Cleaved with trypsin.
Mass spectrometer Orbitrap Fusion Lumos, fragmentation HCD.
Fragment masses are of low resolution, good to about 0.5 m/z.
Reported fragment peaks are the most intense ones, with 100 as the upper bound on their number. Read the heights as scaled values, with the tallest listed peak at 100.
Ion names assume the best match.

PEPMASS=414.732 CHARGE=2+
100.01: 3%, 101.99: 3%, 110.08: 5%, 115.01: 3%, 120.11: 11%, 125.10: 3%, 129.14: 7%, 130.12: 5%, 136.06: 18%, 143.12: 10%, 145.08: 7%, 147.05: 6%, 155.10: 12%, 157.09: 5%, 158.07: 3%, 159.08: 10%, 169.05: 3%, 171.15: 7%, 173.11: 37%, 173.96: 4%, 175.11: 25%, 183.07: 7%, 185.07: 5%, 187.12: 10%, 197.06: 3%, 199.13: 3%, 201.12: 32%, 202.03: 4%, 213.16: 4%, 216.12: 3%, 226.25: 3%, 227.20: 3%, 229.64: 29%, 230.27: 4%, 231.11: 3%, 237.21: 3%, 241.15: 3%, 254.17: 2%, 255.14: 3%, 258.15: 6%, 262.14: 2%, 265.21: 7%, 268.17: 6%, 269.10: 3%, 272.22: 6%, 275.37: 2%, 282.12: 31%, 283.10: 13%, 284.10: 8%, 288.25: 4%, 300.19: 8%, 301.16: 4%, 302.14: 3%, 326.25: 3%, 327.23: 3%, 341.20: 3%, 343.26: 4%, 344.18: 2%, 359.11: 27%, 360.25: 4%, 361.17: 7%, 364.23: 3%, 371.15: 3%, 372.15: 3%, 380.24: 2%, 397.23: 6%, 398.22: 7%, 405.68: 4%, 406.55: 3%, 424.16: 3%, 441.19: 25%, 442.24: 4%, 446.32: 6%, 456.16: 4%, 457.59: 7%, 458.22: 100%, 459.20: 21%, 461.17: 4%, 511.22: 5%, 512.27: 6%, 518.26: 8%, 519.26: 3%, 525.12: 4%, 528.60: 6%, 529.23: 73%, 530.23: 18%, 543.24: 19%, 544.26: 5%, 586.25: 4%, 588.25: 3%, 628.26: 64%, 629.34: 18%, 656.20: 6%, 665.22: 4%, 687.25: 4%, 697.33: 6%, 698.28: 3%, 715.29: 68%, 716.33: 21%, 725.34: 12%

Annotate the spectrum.
175.11 y1+ +R, 361.17 y3+ +GE, 458.22 y4+ +P, 229.64 y4++, 529.23 y5+ +A, 628.26 y6+ +V, 715.29 y7+ +S, 201.12 b2+ +LS, 300.19 b3+ +V, 371.15 b4+ +A, 157.09 y1-H2O+, 441.19 y4-NH3+, 511.22 y5-H2O+, 512.27 y5-NH3+, 697.33 y7-H2O+, 183.07 b2-H2O+, 282.12 b3-H2O+, 173.11 a2+, 272.22 a3+, 442.24 y4-NH3+ isotope, 459.20 y4+ isotope, 530.23 y5+ isotope, 629.34 y6+ isotope, 716.33 y7+ isotope

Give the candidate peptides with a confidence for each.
{"LSVAPGER": "99%"}

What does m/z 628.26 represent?
m/z 628.26: y6+, the last 6 residues (VAPGER), charge 1+.

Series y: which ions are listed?
y1, y3, y4, y5, y6 and y7.